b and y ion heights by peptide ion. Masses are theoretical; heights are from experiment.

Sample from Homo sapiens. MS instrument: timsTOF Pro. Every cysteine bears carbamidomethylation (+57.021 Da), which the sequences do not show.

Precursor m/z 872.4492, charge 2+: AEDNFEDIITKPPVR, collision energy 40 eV
> [201.087,20] "b2"
> [316.114,20] "b3"
> [371.240,25] "y3"
> [430.157,20] "b4"
> [468.293,100] "y4"
> [577.225,26] "b5"
> [596.388,28] "y5"
> [697.436,27] "y6"
> [706.268,13] "b6"
> [810.520,23] "y7"
> [821.295,11] "b7"
> [923.604,14] "y8"
> [934.379,11] "b8"
> [1038.631,12] "y9"
> [1047.463,15] "b9"
> [1148.511,5] "b10"
> [1167.673,14] "y10"
> [1276.606,6] "b11"
> [1314.742,6] "y11"
> [1373.658,3] "b12"
> [1428.785,6] "y12"

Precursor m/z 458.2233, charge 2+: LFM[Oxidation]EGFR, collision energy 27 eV
> [261.160,36] "b2"
> [322.187,26] "y2"
> [379.209,43] "y3"
> [408.195,17] "b3"
> [508.251,80] "y4"
> [655.287,100] "y5"
> [741.328,5] "b6"
> [802.355,28] "y6"

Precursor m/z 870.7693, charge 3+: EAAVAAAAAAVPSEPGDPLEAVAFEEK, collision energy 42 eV
> [272.124,76] "b3"
> [371.193,24] "b4"
> [405.198,61] "y3"
> [442.230,45] "b5"
> [513.267,54] "b6"
> [566.798,72] "y10 2+"
> [584.304,37] "b7"
> [623.304,55] "y5"
> [655.341,53] "b8"
> [701.348,71] "y13 2+"
> [722.372,29] "y6"
> [726.378,100] "b9"
> [793.409,54] "y7"
> [797.415,89] "b10"
> [857.912,61] "y16 2+"
> [896.484,23] "b11"
> [922.452,14] "y8"
> [1132.589,36] "y10"
> [1401.690,30] "y13"
> [1530.732,33] "y14"

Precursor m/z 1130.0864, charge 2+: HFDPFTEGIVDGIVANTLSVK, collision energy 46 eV
> [246.181,52] "y2"
> [285.135,100] "b2"
> [333.213,35] "y3"
> [400.162,65] "b3"
> [661.388,43] "y6"
> [732.425,42] "y7"
> [831.493,40] "y8"
> [1001.599,94] "y10"
> [1116.626,27] "y11"
> [1315.595,20] "b12"
> [1428.679,20] "b13"

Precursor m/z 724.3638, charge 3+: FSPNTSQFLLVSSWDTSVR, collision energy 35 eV
> [361.219,63] "y3"
> [382.190,25] "y6 2+"
> [446.203,45] "b4"
> [462.267,59] "y4"
> [547.251,22] "b5"
> [575.299,43] "y10 2+"
> [577.294,100] "y5"
> [634.283,35] "b6"
> [762.342,34] "b7"
> [763.373,55] "y6"
> [850.405,28] "y7"
> [909.410,42] "b8"
> [920.465,30] "y16 2+"
> [937.437,81] "y8"
> [968.992,32] "y17 2+"
> [1012.508,16] "y18 2+"
> [1022.494,37] "b9"
> [1036.506,49] "y9"
> [1135.578,22] "b10"
> [1149.590,17] "y10"
> [1234.647,15] "b11"
> [1262.674,27] "y11"

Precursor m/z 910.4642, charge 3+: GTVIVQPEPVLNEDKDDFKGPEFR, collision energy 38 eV
> [258.145,45] "b3"
> [322.187,47] "y2"
> [371.229,54] "b4"
> [440.737,59] "y7 2+"
> [470.297,100] "b5"
> [498.251,68] "y8 2+"
> [548.283,32] "y4"
> [598.356,68] "b6"
> [605.304,43] "y5"
> [695.409,14] "b7"
> [798.868,77] "y13 2+"
> [880.468,72] "y7"
> [904.944,17] "y15 2+"
> [953.471,37] "y16 2+"
> [995.495,14] "y8"
> [1017.992,51] "y17 2+"
> [1066.518,83] "y18 2+"
> [1091.555,54] "b20 2+"
> [1110.521,23] "y9"
> [1130.548,36] "y19 2+"
> [1180.082,54] "y20 2+"
> [1236.624,45] "y21 2+"
> [1238.616,43] "y10"